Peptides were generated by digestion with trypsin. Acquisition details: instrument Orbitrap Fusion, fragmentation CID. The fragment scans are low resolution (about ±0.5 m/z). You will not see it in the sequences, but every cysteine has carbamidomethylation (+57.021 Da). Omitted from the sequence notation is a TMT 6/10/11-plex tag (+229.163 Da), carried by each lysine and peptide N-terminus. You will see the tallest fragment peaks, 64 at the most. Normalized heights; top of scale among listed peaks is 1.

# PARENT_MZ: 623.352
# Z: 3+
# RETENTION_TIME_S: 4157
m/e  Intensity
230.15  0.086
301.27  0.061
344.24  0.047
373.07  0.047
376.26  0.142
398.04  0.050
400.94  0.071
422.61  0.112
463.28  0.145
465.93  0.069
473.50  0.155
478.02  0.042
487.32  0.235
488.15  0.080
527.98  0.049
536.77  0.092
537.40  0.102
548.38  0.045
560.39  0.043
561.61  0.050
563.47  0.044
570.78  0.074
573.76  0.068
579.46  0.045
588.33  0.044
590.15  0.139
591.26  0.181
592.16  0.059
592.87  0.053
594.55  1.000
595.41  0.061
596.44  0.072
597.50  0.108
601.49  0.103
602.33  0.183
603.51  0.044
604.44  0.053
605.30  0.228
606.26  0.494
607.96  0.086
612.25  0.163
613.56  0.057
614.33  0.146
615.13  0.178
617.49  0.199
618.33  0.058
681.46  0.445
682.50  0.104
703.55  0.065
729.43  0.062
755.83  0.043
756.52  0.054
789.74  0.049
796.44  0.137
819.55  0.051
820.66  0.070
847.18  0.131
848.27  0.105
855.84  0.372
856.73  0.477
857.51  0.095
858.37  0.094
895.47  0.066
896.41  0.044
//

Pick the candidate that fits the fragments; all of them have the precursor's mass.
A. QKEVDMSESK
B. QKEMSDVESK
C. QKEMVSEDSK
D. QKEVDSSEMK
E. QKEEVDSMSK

Chosen: E (QKEEVDSMSK). How many b and y ions does each candidate match? 7 for A, 7 for B, 8 for C, 6 for D and 11 for E.

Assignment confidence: near certain
Peak labels:
594.55 → b6^2 or y3
681.46 → y4
487.32 → b4^2
617.49 → p-H2O^3
463.28 → y2
376.26 → y1
796.44 → y5
682.50 → y4+i
536.77 → b5^2
895.47 → y6
703.55 → b8^2
896.41 → y6+i